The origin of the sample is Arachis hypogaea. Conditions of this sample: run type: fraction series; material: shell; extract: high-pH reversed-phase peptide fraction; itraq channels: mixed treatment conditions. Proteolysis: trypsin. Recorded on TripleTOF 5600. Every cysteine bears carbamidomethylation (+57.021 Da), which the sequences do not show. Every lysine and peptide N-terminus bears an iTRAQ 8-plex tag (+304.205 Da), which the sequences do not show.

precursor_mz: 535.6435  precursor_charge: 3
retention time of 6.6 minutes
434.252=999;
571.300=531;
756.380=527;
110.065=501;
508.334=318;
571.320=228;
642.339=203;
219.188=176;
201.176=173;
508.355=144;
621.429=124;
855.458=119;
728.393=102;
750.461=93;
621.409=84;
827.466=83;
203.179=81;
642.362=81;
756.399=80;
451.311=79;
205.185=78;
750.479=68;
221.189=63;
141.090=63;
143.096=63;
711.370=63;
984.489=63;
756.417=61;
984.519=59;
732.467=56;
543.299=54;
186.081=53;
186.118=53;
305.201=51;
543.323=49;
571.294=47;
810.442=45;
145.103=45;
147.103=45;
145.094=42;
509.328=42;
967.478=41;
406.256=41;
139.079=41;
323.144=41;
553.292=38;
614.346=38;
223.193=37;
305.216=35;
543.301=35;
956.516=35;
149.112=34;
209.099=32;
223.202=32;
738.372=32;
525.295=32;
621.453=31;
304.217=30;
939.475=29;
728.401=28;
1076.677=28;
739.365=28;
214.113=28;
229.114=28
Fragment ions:
ion	m/z
cleaved tag	305.216
internal-HAN	323.144
a1	406.256
b1	434.252
y1	451.311
y2	508.334
a2	543.323
b2	571.320
a3	614.346
y3	621.429
b3	642.362
a4	728.401
y4-H2O	732.467
b4-H2O	738.372
b4-NH3	739.365
y4	750.461
b4	756.399
a5	827.466
b5	855.458
a6	956.516
b6-NH3	967.478
b6	984.519
Putative peptide: EHANVELGK
Assignment confidence: 0.99
Formula: C56[13C]14H117N19[15N]2O21 | Theoretical neutral mass: 1603.9143 Da | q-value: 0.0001 | Precursor neutral mass: 1603.909 Da | Residues whose order the peaks leave open: none